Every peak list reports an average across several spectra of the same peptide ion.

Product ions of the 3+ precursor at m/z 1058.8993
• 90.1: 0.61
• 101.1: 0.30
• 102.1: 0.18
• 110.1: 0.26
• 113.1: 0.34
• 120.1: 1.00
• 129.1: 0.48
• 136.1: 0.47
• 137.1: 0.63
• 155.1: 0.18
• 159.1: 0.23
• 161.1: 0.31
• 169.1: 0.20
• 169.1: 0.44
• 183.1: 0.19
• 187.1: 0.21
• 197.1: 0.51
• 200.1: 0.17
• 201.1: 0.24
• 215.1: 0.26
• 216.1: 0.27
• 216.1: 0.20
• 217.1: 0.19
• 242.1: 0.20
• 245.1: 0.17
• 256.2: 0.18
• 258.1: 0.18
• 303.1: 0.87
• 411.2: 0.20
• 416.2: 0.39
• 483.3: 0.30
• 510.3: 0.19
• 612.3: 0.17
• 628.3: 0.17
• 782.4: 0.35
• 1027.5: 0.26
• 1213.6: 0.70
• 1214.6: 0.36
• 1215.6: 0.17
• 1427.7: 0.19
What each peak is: 416.2 -> y8++, 242.1 -> b2 +QI, 129.1 -> y1-H2O, 187.1 -> y2-NH3, 411.2 -> b4-NH3, 510.3 -> b5-NH3, 101.1 -> a1, 612.3 -> a6, 120.1 -> F immonium, 136.1 -> Y immonium, 159.1 -> W immonium
Top candidate: QIDAVLKTQGAAAFEGAVIAYEPVWAIGTGK (confidence 0.60)

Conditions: In terms of species, the sample is from Escherichia coli. Fragmentation used: HCD. The fragment scans are low resolution (about ±0.5 m/z).